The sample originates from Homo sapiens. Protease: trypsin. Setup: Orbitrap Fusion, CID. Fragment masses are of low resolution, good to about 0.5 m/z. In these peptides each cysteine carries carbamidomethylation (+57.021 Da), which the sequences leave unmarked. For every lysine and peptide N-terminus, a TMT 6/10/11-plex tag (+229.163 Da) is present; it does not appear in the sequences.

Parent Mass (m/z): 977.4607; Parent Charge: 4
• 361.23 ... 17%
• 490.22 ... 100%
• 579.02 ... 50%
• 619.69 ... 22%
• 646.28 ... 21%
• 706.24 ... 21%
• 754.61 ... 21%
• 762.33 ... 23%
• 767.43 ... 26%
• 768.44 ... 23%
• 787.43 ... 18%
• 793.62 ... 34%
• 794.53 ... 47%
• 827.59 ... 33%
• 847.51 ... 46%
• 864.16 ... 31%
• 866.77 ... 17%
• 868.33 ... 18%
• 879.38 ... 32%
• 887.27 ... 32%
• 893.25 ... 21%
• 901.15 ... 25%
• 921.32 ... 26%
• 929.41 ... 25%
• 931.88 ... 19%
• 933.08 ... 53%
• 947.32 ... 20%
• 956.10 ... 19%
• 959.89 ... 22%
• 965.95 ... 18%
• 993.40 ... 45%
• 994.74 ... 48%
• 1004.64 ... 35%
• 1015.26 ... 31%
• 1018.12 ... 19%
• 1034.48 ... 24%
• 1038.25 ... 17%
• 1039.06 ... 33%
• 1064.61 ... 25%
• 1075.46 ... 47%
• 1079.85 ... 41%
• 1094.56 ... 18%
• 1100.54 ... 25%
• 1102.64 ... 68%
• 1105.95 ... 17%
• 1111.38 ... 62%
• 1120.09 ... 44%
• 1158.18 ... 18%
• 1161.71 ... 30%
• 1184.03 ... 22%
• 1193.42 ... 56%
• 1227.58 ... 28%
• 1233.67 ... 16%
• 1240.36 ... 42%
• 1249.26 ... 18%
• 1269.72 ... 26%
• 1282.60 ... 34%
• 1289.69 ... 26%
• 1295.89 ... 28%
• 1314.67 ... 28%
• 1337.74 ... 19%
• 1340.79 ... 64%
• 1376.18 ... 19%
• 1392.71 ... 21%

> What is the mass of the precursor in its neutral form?
The calculation (m/z − 1.00728) × 4 returns 3905.814 Da.

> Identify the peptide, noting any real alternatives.
TICYPEYAGSNTYEEAAAYIQCQFEDLNK
Certainty: confident, 99%
Alternatives: none close

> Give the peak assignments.
490.22 y2 | 762.33 y10++ | 767.43 b4 | 847.51 y5 | 879.38 y12++ | 993.40 b6 | 994.74 y6 | 1004.64 b15++ | 1015.26 y15++ | 1075.46 b17++ | 1079.85 y16++ | 1111.38 b18++ | 1227.58 b8 | 1249.26 b20++ | 1282.60 y8 | 1340.79 y21++ | 1376.18 y22++

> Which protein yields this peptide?
Guanine nucleotide-binding protein G(i) subunit alpha-1 (GNAI1, P63096), residues 284 to 312.

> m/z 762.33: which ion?
The peak at m/z 762.33 is assigned to y10++, which represents the last 10 residues (IQCQFEDLNK), charge 2+.